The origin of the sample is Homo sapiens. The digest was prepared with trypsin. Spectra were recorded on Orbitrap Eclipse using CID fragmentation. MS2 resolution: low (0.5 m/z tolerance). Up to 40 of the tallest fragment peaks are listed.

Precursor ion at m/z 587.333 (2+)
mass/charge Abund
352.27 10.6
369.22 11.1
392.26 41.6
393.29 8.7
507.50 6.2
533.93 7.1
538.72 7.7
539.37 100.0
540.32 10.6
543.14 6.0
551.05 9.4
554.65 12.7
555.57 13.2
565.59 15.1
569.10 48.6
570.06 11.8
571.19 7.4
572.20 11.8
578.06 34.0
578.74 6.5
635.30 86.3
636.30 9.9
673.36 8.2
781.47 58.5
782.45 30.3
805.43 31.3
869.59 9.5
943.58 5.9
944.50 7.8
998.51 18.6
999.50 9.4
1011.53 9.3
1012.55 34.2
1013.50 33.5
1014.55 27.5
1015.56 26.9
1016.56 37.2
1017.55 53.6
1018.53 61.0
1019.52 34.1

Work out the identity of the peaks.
[(369.22, "y3"), (539.37, "y5"), (782.45, "y7"), (392.26, "b1"), (635.30, "b3"), (805.43, "b5"), (352.27, "y3-NH3"), (578.06, "precursor-H2O++"), (393.29, "b1 iso1"), (540.32, "y5 iso1")]

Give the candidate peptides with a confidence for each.
[+304.2071]-SQDGLPPR (good, 90%)

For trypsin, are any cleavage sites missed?
The peptide contains none.

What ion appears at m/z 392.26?
m/z 392.26 is due to b1, that is, the first residue (S), charge 1+.

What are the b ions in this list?
b1, b3 and b5.

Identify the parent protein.
Acyl-coenzyme A thioesterase 9, mitochondrial (ACOT9, Q9Y305), residues 74 to 81.